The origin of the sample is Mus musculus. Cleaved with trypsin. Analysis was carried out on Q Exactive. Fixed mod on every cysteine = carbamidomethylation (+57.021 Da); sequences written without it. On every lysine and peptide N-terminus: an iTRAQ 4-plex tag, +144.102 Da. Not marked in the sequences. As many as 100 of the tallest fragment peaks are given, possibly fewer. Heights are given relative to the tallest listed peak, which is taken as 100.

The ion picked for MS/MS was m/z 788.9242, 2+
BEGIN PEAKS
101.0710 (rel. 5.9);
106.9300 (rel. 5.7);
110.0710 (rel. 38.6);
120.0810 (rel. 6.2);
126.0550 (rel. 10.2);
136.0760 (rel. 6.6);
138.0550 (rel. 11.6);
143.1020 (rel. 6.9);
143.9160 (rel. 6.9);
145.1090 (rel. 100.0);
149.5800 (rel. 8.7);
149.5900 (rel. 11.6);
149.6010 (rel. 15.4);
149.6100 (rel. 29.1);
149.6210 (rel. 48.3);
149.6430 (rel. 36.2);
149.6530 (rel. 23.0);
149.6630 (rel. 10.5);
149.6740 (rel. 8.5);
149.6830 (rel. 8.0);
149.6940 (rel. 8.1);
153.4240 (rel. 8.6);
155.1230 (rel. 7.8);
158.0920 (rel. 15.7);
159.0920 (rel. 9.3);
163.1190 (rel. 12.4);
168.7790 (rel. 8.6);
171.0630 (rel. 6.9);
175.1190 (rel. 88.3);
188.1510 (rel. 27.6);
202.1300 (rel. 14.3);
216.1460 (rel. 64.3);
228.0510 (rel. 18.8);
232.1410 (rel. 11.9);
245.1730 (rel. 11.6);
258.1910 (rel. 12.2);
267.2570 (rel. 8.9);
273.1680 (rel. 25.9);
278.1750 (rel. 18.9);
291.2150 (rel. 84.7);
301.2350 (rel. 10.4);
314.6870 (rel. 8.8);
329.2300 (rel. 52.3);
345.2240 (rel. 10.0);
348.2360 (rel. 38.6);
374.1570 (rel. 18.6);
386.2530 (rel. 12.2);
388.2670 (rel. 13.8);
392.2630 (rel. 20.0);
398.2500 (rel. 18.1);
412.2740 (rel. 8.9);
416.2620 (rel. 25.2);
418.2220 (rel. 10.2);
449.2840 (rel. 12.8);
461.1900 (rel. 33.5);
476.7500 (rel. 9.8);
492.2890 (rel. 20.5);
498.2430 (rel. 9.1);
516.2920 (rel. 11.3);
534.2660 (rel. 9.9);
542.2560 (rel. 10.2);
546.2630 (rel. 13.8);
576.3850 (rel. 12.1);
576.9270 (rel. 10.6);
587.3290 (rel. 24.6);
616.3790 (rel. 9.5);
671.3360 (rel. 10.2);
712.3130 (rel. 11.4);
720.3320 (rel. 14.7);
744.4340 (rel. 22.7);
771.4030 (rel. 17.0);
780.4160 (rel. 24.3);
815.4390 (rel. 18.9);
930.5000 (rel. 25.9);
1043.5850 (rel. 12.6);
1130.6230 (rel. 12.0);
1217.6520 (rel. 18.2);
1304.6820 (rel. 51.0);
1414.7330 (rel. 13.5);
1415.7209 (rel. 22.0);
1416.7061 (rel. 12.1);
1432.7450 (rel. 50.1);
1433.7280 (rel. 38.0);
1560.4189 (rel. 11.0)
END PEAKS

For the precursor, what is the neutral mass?
By the relation M = (m/z − 1.00728) × 2, M is 1575.834 Da.

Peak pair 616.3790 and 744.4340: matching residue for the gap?
Gap 128.0550: glutamine (Q), residue mass 128.0586.

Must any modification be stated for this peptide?
No modifications to list.

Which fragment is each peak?
175.1190 y1+; 616.3790 y5+; 744.4340 y6+; 930.5000 y8+; 1043.5850 y9+; 1130.6230 y10+; 1217.6520 y11+; 1304.6820 y12+; 273.1680 b1+; 534.2660 b4+; 158.0920 y1-NH3+; 245.1730 a1+; 780.4160 precursor-NH3++; 101.0710 Imm-Q; 145.1090 tag ion

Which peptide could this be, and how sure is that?
* QSSSLGEQVQTLR, very high, 98%